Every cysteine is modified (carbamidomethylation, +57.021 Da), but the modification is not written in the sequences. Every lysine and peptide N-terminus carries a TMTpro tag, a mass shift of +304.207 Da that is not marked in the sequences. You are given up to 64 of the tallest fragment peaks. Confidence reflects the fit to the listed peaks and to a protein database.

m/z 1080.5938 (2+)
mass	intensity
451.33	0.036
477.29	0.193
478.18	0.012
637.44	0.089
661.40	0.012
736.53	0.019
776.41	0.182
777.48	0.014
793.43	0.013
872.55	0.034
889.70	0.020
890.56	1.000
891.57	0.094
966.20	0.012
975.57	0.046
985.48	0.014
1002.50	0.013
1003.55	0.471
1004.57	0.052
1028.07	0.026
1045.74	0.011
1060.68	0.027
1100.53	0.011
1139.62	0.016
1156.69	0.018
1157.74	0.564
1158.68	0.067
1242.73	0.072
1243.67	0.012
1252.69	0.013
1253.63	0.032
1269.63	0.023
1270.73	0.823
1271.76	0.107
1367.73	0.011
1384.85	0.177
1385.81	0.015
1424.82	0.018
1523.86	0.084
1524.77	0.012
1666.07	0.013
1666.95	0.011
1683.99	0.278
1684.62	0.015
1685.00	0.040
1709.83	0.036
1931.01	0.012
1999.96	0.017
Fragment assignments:
451.33 → y1 +K
637.44 → y3 +GE
736.53 → y4 +V
890.56 → y6 +PG
1060.68 → y8 +GI
1157.74 → y9 +P
1384.85 → y11 +NL
1683.99 → y14 +PSD
477.29 → b2 +GD
661.40 → b4 +PS
776.41 → b5 +D
1003.55 → b7 +NL
1367.73 → b11
1424.82 → b12 +G
1523.86 → b13 +V
1709.83 → b15 +GE
1253.63 → b10-NH3
975.57 → a7
1242.73 → a10
1270.73 → y10 or b10
478.18 → b2 M+1
777.48 → b5 M+1
891.57 → y6 M+1
1004.57 → b7 M+1
1158.68 → y9 M+1
1385.81 → y11 M+1
1524.77 → b13 M+1
Call: GDPSDNLPGIPGVGEK, probability 0.99
Mods: only the fixed ones; Calculated monoisotopic mass: 2159.1719 Da; Explained intensity: 91%; Bond coverage: 10 of 15; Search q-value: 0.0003; Protein: DNA polymerase I (polA, A0ABY3WS99)

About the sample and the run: The sample analysed here came from Streptomyces formicae. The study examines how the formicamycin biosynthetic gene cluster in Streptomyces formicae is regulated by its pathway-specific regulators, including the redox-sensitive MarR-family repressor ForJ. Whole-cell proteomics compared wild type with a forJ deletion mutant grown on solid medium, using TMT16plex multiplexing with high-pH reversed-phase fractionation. Recorded for this sample: material: whole-cell biomass; medium: SFM agar; time: 5 days growth. The protein sample was treated with trypsin for digestion. For these measurements the instrument was Orbitrap Eclipse and fragmentation was done by CID. Expect fragment mass errors of up to 0.5 m/z.